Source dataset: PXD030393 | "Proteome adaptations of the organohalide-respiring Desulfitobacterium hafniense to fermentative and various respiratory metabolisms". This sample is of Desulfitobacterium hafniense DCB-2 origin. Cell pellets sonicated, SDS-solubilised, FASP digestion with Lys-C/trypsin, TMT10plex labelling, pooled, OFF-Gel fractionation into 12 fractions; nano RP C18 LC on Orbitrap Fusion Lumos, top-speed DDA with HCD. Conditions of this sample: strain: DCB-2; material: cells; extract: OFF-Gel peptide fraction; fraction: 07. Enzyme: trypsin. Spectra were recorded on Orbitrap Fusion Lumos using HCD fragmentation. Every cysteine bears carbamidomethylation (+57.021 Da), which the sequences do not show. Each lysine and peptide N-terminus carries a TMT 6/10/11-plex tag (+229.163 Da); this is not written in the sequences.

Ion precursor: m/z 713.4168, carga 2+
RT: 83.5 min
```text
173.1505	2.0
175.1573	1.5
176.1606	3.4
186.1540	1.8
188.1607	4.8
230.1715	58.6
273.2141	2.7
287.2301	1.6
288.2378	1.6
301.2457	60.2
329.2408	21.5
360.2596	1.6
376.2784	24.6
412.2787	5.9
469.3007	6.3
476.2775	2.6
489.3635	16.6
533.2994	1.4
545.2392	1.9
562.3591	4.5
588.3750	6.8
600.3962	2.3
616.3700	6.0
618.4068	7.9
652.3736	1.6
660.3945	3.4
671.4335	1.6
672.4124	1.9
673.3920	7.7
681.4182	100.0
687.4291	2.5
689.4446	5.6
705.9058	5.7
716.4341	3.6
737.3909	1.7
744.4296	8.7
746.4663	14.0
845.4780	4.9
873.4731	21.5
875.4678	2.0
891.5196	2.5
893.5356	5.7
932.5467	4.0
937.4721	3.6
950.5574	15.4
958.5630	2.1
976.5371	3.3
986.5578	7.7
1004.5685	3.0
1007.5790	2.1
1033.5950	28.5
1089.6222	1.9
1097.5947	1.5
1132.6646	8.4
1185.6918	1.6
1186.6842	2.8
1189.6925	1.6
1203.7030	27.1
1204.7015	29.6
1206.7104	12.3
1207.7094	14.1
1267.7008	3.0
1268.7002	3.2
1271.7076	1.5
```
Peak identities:
  230.1715 whole tag
  301.2457 a1
  329.2408 b1
  376.2784 y1
  412.2787 b2-CH4SO
  469.3007 b3-CH4SO
  476.2775 b2
  489.3635 y2
  533.2994 b3
  600.3962 y3-H2O
  616.3700 b4-CH4SO
  618.4068 y3
  671.4335 y4-H2O
  672.4124 y4-NH3
  673.3920 b5-CH4SO
  681.4182 p-CH4SO 2+
  689.4446 y4
  737.3909 b5
  744.4296 b6-CH4SO
  746.4663 y5
  873.4731 b7-CH4SO
  893.5356 y6
  932.5467 y7-H2O
  937.4721 b7
  950.5574 y7
  986.5578 b8-CH4SO
  1033.5950 y8-CH4SO
  1097.5947 y8
Putative peptide: VM[+15.9949]GFGAEIK
Reliability: very high
Mass error: +6.1 ppm | Explained intensity: 71% | Bonds covered: 8 of 8 | Measured neutral mass: 1424.819 Da | Residues whose order the peaks leave open: none